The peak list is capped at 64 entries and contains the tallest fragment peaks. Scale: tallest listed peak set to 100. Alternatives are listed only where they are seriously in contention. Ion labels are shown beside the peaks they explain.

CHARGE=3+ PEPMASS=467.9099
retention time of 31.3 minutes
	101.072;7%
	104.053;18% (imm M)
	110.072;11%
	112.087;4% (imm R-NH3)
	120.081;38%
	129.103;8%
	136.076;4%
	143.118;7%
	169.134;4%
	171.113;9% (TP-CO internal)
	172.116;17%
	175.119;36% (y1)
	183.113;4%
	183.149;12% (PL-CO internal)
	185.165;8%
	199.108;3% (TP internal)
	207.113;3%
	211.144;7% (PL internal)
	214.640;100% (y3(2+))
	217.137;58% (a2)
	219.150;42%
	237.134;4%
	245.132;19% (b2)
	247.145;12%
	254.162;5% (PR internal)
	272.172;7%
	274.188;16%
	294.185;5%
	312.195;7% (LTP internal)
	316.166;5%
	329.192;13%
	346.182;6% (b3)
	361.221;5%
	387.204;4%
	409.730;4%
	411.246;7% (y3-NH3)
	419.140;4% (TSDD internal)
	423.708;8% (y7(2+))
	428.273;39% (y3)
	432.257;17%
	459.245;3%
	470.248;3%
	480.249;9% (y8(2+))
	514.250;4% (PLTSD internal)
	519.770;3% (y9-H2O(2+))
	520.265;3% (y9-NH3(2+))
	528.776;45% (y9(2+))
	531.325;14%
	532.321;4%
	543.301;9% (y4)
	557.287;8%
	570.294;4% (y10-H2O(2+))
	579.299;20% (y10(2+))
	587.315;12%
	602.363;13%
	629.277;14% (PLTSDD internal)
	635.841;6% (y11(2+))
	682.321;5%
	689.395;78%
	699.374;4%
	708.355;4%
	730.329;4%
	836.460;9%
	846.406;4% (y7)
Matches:
  MLTPLTSDDPRR (0.99)
Modified residues: none; Monoisotopic mass: 1400.7082 Da; Error: -0.2 ppm; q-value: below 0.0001; From protein: non-specific serine/threonine protein kinase (FRAAL4415, Q0RHH0); Location: 1-12; Residues whose order the peaks leave open: T6-D8, P10-R11
Probable second peptide in the scan: VFSAVAVSR (2+, m/z 468.27): b2 247.145, y3 361.221, y4 432.257, y5 531.325, y6 602.363, y7 689.395, y8 836.460

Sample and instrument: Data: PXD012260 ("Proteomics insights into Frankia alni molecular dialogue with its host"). Sample species: Frankia alni ACN14a. Recorded for this sample: strain: ACN14a. The proteins had been digested by trypsin. Mass spectrometer used: Q Exactive.